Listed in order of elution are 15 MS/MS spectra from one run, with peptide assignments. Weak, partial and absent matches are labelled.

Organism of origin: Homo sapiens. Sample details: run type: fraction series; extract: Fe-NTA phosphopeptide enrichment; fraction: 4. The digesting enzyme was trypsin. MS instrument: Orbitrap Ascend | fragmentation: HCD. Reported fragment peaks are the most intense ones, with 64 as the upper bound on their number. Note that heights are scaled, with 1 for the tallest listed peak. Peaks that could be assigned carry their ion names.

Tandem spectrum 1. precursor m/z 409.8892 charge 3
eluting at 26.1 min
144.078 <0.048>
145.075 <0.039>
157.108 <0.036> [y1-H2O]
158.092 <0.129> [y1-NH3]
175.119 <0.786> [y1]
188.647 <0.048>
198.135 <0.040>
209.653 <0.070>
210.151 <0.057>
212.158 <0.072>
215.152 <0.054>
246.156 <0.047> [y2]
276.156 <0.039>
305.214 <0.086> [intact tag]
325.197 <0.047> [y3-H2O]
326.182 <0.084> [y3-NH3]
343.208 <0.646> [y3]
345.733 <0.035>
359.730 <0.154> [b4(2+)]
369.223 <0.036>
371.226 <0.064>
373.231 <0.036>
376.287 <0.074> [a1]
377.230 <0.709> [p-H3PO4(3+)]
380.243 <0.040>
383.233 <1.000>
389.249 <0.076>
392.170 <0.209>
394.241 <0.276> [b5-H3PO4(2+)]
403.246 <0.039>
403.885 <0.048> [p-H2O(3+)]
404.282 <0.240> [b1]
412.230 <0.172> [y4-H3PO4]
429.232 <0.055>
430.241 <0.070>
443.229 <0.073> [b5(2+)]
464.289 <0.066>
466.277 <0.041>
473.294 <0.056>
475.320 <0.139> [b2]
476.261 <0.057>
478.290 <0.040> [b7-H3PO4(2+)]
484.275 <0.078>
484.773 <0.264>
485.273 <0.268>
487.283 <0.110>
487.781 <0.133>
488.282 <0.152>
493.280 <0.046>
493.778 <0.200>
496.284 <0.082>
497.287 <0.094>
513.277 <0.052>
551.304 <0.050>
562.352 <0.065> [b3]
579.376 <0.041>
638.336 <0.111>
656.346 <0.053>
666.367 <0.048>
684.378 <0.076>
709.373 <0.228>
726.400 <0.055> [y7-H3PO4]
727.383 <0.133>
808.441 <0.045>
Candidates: {"[+304.2071]-VASRS[+79.9663]PAR": "99%"}
PTMs: a TMTpro tag on the N-terminus and phosphorylation on S5 | Chemical formula: C42[13C]7H88N15[15N]2O17P | Protein match: Synaptopodin (SYNPO, Q8N3V7) | Measured neutral mass: 1226.646 Da | Stretches of unproven order: none

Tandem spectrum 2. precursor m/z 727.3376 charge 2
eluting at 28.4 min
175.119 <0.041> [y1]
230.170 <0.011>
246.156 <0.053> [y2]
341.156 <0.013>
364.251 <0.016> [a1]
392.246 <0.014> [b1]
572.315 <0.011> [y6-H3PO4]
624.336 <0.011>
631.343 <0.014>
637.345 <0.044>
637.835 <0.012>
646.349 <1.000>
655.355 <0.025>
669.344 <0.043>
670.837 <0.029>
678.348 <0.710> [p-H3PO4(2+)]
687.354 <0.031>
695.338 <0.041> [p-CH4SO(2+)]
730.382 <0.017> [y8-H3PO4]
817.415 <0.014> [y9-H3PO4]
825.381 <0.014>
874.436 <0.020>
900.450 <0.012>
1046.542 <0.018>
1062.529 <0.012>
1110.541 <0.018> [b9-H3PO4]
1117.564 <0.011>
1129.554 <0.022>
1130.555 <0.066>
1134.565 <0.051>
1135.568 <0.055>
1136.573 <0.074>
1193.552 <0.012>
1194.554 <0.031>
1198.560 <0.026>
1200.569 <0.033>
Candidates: {"[+304.2071]-SM[+15.9949]SASSGLS[+79.9663]AR": "45%", "[+304.2071]-SM[+15.9949]SASS[+79.9663]GLSAR": "40%", "[+304.2071]-SM[+15.9949]SAS[+79.9663]SGLSAR": "10%"}
Protein match: Serine/threonine-protein kinase MRCK alpha (CDC42BPA, Q5VT25) | Measured neutral mass: 1452.661 Da

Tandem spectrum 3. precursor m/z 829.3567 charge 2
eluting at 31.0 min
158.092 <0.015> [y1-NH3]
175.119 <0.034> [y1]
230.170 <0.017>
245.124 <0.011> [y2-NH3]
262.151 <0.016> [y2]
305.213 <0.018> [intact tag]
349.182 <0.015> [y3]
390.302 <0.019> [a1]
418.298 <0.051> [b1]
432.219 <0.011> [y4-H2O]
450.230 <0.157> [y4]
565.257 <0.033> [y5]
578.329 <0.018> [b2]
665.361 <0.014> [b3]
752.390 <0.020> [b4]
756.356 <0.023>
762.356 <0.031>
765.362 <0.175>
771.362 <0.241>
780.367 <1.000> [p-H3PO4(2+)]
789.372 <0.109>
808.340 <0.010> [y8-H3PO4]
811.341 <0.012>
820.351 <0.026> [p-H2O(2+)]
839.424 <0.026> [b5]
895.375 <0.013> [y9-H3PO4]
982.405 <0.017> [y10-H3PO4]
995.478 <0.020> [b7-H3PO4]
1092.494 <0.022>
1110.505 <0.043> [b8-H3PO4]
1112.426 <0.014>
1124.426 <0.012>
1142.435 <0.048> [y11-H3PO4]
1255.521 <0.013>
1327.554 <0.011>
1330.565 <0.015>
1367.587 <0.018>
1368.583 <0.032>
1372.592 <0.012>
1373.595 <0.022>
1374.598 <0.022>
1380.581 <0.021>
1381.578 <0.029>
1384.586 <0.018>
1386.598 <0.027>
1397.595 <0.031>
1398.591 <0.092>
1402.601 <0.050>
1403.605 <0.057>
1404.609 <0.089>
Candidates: {"[+304.2071]-LC[+57.0215]SSSS[+79.9663]SDTSSR": "50%", "[+304.2071]-LC[+57.0215]SSSSS[+79.9663]DTSSR": "45%"}
Protein match: Zinc finger C3HC-type protein 1 (ZC3HC1, Q86WB0) | Measured neutral mass: 1656.699 Da

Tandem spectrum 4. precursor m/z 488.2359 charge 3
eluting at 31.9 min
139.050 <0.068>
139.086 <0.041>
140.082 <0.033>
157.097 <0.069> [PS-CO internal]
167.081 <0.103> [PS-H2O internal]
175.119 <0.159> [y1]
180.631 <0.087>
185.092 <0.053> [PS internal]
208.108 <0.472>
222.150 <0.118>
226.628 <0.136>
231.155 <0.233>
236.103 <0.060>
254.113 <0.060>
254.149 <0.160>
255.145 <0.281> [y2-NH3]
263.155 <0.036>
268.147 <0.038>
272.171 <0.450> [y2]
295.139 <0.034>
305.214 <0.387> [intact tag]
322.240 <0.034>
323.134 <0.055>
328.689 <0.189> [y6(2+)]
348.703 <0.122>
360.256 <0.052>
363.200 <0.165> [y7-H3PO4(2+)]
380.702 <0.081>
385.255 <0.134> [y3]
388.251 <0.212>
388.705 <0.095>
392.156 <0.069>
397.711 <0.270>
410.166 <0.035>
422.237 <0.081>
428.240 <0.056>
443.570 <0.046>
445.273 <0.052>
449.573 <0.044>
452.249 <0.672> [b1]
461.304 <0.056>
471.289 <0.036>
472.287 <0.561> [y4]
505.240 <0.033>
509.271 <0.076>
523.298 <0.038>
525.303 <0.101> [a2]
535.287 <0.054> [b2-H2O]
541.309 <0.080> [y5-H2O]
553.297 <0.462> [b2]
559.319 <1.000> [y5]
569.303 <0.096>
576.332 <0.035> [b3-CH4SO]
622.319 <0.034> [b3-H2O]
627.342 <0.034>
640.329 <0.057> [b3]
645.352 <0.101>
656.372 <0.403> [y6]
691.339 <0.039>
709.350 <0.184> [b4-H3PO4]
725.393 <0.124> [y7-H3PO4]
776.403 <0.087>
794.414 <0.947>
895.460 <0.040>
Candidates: {"[+304.2071]-M[+15.9949]TSS[+79.9663]PSSIPR": "99%"}
PTMs: a TMTpro tag on the N-terminus, oxidation on M1 and phosphorylation on S4 | Chemical formula: C51[13C]7H101N14[15N]2O23PS | Protein match: Fibrinogen silencer-binding protein (FSBP, O95073) | Measured neutral mass: 1461.686 Da | Stretches of unproven order: none

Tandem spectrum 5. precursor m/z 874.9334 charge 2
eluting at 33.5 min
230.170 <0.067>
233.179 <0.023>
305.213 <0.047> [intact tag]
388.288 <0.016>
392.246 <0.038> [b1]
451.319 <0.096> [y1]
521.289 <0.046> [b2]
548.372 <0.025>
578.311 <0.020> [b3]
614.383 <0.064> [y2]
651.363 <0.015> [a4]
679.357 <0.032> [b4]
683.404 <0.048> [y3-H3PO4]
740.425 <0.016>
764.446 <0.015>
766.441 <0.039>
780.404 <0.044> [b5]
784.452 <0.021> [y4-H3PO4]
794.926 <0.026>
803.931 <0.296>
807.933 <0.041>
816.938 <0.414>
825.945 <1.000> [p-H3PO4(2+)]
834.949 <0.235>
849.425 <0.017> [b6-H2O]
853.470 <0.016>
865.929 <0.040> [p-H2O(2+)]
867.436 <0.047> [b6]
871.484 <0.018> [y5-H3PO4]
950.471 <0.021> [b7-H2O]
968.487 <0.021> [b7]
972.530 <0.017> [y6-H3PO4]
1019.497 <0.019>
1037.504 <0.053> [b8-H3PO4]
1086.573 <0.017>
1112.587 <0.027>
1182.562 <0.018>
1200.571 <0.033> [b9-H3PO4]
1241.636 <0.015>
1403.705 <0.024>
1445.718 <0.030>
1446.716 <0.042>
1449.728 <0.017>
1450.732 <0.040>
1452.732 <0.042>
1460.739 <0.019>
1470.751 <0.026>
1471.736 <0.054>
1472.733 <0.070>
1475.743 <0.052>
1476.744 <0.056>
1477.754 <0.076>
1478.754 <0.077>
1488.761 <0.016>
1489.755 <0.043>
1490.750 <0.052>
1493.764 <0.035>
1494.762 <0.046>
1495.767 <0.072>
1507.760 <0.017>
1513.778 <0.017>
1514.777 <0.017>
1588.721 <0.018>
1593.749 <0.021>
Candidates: {"[+304.2071]-SEGTTSTS[+79.9663]YK[+304.2071]": "99%"}
PTMs: a TMTpro tag on the N-terminus, phosphorylation on S8 and a TMTpro tag on K10 | Chemical formula: C59[13C]14H120N13[15N]4O29P | Protein match: Palmitoyltransferase ZDHHC5 (ZDHHC5, Q9C0B5) | Measured neutral mass: 1747.852 Da | Stretches of unproven order: none

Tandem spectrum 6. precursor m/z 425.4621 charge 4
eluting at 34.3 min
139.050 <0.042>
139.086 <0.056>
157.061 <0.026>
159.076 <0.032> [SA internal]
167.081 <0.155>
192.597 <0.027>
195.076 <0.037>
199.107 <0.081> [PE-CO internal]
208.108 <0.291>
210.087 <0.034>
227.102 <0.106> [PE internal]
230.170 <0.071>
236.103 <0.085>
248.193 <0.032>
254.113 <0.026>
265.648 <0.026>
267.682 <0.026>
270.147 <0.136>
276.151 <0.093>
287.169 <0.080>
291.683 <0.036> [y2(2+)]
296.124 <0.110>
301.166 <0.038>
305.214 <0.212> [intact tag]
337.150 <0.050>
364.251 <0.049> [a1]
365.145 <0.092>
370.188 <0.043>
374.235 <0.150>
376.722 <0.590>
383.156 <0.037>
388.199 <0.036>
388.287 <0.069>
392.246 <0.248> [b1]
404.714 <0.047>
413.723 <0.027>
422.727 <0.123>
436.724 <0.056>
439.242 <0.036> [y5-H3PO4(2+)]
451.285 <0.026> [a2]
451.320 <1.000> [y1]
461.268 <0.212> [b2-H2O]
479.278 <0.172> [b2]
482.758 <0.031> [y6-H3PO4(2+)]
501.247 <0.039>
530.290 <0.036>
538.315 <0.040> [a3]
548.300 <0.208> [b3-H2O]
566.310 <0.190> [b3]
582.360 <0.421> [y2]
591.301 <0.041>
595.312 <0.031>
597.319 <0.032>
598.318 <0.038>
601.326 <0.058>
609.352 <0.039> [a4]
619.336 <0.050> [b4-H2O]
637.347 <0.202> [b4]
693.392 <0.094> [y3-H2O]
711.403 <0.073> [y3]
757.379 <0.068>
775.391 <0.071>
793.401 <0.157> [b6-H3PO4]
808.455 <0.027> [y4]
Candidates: {"[+304.2071]-SSSASS[+79.9663]PEMK[+304.2071]": "95%"}
PTMs: a TMTpro tag on the N-terminus, phosphorylation on S6 and a TMTpro tag on K10 | Chemical formula: C55[13C]14H118N13[15N]4O27PS | Protein match: Serine/arginine repetitive matrix protein 2 (SRRM2, Q9UQ35) | Measured neutral mass: 1697.819 Da | Stretches of unproven order: S5-S6

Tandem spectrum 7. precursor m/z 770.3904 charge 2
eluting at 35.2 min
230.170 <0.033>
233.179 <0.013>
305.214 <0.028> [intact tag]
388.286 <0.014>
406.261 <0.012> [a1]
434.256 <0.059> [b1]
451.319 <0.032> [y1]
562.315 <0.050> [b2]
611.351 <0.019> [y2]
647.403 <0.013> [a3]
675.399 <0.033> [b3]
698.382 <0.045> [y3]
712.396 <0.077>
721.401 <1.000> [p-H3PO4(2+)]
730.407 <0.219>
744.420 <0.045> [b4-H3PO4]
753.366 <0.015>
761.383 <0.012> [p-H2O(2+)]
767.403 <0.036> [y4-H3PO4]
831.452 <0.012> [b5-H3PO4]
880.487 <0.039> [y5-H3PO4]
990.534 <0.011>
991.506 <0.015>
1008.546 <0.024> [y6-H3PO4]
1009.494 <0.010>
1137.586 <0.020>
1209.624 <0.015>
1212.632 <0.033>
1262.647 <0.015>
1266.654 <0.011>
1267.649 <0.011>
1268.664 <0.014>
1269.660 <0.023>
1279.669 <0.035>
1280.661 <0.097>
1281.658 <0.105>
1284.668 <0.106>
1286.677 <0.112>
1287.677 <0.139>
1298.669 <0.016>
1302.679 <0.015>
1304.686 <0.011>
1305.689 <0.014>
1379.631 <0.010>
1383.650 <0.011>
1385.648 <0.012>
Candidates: {"[+304.2071]-EQLS[+79.9663]SC[+57.0215]K[+304.2071]": "99%"}
PTMs: a TMTpro tag on the N-terminus, phosphorylation on S4, carbamidomethylation on C6 and a TMTpro tag on K7 | Chemical formula: C49[13C]14H109N12[15N]4O23PS | Protein match: Uncharacterized protein C11orf96 (C11orf96, Q7Z7L8) | Measured neutral mass: 1538.766 Da | Stretches of unproven order: none

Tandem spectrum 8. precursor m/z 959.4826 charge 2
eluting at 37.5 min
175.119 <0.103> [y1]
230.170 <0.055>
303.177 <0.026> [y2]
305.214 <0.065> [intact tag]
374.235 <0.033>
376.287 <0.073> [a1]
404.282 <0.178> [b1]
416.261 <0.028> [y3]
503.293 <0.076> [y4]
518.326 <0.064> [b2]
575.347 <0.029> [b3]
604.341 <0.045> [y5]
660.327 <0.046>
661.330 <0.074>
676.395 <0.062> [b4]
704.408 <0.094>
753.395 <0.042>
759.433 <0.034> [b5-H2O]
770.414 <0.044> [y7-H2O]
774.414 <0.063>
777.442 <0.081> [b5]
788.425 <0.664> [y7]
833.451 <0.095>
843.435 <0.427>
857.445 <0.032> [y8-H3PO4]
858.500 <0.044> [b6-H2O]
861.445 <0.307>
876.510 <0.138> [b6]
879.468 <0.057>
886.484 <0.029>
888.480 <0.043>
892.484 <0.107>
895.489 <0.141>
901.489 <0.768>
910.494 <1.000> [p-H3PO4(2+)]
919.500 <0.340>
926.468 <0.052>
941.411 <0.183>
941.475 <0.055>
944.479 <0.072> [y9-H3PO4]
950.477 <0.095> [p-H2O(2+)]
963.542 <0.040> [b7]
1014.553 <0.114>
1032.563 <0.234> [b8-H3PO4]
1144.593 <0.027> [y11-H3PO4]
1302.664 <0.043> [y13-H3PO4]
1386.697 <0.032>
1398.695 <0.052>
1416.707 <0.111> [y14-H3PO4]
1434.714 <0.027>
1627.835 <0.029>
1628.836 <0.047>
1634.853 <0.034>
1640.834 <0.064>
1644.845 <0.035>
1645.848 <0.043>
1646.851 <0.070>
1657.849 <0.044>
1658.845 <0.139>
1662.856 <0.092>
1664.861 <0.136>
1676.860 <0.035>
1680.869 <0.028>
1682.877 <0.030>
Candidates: {"[+304.2071]-VNGTTVSS[+79.9663]PSTSLQR": "99%"}
PTMs: a TMTpro tag on the N-terminus and phosphorylation on S8 | Chemical formula: C70[13C]7H134N21[15N]2O31P | Protein match: Dystrophin (DMD, P11532) | Measured neutral mass: 1916.951 Da | Stretches of unproven order: P9-S10

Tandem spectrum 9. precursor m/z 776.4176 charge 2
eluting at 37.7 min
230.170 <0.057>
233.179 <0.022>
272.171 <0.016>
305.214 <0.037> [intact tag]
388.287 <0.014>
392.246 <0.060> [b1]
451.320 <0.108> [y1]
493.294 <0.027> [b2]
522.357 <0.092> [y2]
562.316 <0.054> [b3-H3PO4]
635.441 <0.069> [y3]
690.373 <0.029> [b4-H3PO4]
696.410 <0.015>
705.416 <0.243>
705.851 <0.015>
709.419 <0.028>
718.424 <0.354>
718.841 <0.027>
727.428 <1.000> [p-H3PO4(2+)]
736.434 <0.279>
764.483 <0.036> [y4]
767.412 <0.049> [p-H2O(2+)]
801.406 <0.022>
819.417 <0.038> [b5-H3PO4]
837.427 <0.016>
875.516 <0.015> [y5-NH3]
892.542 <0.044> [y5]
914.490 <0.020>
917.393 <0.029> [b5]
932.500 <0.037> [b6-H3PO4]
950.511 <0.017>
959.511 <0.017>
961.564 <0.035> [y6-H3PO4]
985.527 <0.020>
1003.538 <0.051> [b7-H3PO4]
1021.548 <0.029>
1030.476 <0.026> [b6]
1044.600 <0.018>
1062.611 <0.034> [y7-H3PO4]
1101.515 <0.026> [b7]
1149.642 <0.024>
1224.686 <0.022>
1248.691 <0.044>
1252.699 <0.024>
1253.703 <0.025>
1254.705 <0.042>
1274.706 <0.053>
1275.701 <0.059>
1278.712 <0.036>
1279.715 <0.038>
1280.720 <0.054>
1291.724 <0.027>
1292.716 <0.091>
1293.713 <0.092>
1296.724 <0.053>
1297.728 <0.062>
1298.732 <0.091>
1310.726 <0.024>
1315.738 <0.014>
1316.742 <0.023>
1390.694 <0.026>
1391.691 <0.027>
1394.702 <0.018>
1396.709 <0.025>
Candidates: {"[+304.2071]-STS[+79.9663]QELAK[+304.2071]": "98%"}
PTMs: a TMTpro tag on the N-terminus, phosphorylation on S3 and a TMTpro tag on K8 | Chemical formula: C51[13C]14H113N12[15N]4O24P | Protein match: Solute carrier family 45 member 4 (SLC45A4, Q5BKX6) | Measured neutral mass: 1550.821 Da | Stretches of unproven order: none

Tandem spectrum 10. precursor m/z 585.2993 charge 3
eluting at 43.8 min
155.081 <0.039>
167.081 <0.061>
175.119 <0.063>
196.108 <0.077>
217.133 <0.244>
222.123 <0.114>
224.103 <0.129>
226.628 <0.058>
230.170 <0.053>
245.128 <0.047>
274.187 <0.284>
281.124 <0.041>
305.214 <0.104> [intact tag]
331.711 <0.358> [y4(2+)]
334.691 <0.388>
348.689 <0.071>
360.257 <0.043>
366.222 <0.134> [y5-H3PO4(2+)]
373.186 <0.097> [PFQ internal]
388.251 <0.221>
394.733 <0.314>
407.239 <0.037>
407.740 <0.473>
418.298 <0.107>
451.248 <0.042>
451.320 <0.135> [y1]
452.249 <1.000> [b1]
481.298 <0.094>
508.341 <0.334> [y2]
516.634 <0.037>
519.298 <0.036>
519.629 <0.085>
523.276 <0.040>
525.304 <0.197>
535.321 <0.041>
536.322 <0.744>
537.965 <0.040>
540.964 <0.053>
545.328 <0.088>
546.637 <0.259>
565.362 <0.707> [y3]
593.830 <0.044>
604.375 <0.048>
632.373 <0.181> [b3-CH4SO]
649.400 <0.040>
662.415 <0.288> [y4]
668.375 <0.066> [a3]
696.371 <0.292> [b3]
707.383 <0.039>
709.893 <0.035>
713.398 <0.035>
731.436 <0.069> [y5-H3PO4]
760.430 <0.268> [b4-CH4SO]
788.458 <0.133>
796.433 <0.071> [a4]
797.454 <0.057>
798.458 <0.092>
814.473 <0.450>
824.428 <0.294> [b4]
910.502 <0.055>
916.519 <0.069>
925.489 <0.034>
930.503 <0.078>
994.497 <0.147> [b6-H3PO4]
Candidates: {"[+304.2071]-M[+15.9949]PFQTS[+79.9663]PGGK[+304.2071]": "95%"}
PTMs: a TMTpro tag on the N-terminus, oxidation on M1, phosphorylation on S6 and a TMTpro tag on K10 | Chemical formula: C62[13C]14H123N14[15N]4O24PS | Protein match: Methyl-CpG-binding protein 2 (MECP2, P51608) | Measured neutral mass: 1752.876 Da | Stretches of unproven order: P2-F3, T5-S6

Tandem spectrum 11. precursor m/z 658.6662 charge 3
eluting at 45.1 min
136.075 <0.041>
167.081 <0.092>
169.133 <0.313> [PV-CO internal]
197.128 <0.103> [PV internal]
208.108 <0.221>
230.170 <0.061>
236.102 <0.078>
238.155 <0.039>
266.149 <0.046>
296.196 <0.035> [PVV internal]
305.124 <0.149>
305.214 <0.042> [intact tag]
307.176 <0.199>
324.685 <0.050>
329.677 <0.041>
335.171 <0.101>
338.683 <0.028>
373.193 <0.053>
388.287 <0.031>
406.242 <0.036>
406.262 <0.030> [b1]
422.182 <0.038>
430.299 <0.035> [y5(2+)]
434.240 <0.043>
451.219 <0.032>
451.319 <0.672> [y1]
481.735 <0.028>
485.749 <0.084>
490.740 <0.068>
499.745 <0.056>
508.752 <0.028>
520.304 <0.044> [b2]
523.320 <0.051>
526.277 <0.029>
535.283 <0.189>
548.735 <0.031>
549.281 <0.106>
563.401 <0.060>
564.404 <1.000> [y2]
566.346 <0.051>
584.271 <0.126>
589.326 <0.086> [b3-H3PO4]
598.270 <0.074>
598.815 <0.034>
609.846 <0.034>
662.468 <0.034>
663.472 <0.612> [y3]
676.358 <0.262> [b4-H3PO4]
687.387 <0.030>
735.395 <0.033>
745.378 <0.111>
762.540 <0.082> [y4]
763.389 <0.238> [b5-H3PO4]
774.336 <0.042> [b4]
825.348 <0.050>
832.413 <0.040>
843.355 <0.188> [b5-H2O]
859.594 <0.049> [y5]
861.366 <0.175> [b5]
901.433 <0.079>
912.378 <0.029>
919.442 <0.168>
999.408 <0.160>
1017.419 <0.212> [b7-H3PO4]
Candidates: {"[+304.2071]-TNS[+79.9663]SSSS[+79.9663]PVVLK[+304.2071]": "80%", "[+304.2071]-TNSS[+79.9663]SSS[+79.9663]PVVLK[+304.2071]": "10%", "[+304.2071]-TNS[+79.9663]SSS[+79.9663]SPVVLK[+304.2071]": "5%"}
Protein match: BRCA2-interacting transcriptional repressor EMSY (EMSY, Q7Z589) | Measured neutral mass: 1972.977 Da

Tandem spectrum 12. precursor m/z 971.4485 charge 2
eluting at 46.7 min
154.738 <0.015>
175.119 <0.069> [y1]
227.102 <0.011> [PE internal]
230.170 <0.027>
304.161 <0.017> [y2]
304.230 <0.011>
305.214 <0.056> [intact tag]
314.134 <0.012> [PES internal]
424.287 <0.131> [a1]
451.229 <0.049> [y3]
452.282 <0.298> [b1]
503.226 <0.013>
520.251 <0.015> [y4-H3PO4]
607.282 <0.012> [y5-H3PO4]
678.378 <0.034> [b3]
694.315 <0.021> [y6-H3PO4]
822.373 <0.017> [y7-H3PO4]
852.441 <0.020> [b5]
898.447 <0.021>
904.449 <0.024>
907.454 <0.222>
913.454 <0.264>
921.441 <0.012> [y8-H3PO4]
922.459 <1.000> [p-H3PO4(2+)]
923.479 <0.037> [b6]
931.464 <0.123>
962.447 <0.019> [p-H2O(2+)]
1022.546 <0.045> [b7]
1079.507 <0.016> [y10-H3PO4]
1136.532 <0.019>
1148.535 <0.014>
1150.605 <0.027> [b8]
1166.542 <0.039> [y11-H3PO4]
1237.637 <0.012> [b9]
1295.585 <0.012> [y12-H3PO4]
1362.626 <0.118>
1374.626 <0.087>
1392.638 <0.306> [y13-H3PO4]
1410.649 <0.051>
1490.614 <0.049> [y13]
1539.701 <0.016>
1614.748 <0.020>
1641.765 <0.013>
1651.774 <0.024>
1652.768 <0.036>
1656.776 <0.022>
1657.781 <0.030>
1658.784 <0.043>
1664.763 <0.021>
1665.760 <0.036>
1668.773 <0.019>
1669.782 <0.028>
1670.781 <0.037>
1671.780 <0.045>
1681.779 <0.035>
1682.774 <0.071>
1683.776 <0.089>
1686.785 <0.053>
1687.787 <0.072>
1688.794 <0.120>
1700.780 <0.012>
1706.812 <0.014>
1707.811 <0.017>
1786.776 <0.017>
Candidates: {"[+304.2071]-FPESSAVQSSS[+79.9663]FER": "85%", "[+304.2071]-FPESSAVQSS[+79.9663]SFER": "10%"}
PTMs: a TMTpro tag on the N-terminus and phosphorylation on S11 | Chemical formula: C75[13C]7H126N19[15N]2O31P | Protein match: SAFB-like transcription modulator (SLTM, Q9NWH9) | Measured neutral mass: 1940.882 Da | Stretches of unproven order: P2-E3, S10-S11

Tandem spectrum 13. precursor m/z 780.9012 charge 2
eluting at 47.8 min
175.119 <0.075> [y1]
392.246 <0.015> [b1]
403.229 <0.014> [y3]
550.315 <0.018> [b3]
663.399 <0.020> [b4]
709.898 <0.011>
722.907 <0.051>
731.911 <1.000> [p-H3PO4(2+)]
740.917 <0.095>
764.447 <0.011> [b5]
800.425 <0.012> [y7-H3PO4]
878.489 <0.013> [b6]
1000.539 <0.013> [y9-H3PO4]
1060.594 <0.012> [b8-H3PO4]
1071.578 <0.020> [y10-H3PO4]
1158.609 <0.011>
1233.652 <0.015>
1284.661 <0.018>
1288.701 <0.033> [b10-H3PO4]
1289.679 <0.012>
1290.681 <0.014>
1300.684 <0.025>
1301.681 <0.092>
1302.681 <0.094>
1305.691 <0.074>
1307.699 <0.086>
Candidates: {"[+304.2071]-SASITNLS[+79.9663]LDR": "99%"}
PTMs: a TMTpro tag on the N-terminus and phosphorylation on S8 | Chemical formula: C56[13C]7H111N16[15N]2O25P | Protein match: 1-phosphatidylinositol 3-phosphate 5-kinase (PIKFYVE, Q9Y2I7) | Measured neutral mass: 1559.788 Da | Stretches of unproven order: A2-S3, L7-S8, L9-D10

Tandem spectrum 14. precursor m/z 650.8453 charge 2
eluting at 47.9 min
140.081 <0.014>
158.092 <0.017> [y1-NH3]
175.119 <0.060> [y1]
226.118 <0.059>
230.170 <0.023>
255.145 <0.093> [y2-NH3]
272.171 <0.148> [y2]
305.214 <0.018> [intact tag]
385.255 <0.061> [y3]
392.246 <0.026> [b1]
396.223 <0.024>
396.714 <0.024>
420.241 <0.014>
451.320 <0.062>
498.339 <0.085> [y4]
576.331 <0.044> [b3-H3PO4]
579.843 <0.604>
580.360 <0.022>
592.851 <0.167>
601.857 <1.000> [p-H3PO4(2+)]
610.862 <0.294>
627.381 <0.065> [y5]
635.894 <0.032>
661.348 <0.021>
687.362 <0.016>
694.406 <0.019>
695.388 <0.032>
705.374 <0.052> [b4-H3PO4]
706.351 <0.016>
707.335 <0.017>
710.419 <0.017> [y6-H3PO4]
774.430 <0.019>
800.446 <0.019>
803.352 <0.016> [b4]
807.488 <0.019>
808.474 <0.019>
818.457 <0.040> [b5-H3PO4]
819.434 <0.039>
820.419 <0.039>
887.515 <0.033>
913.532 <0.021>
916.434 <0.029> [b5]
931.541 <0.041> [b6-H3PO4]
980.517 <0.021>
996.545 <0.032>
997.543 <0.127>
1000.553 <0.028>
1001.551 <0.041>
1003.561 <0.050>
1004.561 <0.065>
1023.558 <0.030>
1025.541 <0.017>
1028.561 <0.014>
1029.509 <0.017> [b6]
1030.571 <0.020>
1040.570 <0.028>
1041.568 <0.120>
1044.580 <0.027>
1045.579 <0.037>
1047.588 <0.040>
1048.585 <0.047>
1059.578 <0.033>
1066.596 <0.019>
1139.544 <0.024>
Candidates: {"[+304.2071]-STT[+79.9663]ELLPR": "75%", "[+304.2071]-ST[+79.9663]TELLPR": "20%"}
Protein match: Serine/threonine-protein kinase D2 (PRKD2, Q9BZL6) | Measured neutral mass: 1299.676 Da

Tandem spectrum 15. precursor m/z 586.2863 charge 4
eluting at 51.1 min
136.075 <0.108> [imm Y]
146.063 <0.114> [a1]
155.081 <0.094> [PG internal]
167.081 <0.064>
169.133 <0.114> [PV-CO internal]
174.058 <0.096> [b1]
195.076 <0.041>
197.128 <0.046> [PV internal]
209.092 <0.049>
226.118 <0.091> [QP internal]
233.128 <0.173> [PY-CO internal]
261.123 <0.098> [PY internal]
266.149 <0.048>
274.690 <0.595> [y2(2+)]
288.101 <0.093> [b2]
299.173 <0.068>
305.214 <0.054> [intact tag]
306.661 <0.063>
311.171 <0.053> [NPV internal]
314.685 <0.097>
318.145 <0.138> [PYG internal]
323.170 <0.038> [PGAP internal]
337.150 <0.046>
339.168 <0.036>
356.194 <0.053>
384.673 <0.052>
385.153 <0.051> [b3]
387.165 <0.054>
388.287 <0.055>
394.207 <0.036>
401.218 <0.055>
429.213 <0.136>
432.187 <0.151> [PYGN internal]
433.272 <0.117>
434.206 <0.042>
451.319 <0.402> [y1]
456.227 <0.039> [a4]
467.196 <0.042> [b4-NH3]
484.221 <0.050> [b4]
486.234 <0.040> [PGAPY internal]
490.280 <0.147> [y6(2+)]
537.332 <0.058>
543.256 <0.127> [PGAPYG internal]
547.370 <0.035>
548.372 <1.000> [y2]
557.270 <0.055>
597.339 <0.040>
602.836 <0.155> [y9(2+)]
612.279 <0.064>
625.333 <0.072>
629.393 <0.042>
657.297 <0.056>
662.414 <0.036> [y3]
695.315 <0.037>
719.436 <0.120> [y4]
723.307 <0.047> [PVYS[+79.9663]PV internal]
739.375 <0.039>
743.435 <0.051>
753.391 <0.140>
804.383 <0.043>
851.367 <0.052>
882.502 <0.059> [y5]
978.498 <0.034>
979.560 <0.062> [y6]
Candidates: {"[+42.0106]-MNPVYS[+79.9663]PVQPGAPYGNPK[+304.2071]": "95%", "[+42.0106]-MNPVY[+79.9663]SPVQPGAPYGNPK[+304.2071]": "5%"}
PTMs: acetylation on the N-terminus, phosphorylation on S6 and a TMTpro tag on K18 | Chemical formula: C97[13C]7H158N23[15N]2O32PS | Protein match: Protein FAM168A (FAM168A, Q92567) | Measured neutral mass: 2341.116 Da | Stretches of unproven order: Y5-Q9, P10-A12